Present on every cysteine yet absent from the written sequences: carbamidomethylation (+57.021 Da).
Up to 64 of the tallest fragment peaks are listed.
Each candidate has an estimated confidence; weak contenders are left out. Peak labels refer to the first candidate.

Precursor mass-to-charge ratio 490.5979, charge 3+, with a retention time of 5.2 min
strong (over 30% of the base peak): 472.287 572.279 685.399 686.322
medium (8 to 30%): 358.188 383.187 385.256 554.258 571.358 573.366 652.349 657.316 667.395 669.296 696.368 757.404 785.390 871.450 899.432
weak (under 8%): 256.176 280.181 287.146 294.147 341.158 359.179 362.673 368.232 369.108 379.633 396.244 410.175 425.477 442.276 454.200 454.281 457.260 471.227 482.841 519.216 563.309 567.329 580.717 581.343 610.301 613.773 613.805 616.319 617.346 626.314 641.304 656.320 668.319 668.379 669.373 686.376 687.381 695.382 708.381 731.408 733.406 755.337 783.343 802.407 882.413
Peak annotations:
internal RV	256.176
b3-NH3	341.158
b3	358.188
y3-NH3	368.232
y3	385.256
y4-H2O	454.281
y4	472.287
y5	571.358
b5	572.279
y6-H2O	667.395
b6-H2O	668.319
y6-NH3	668.379
b6-NH3	669.296
y6	685.399
b6	686.322
b7	785.390
b8-NH3	882.413
b8	899.432
Hits:
* SNRVDNVNVSPLR, 0.99
Mods: none
Elemental formula: C60H104N22O21
Error: -1.9 ppm
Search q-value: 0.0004
From protein: Protein SRL3 (SRL3, P36167)
Species: Saccharomyces cerevisiae
Measured neutral mass: 1468.772 Da
Order not shown by the fragments: S1-R3, V4-D5, P11-R13

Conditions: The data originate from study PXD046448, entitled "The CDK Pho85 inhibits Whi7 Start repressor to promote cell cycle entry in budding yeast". Taxonomy: Saccharomyces cerevisiae. Experimental condition: genotype: wild type. The sample was digested using trypsin.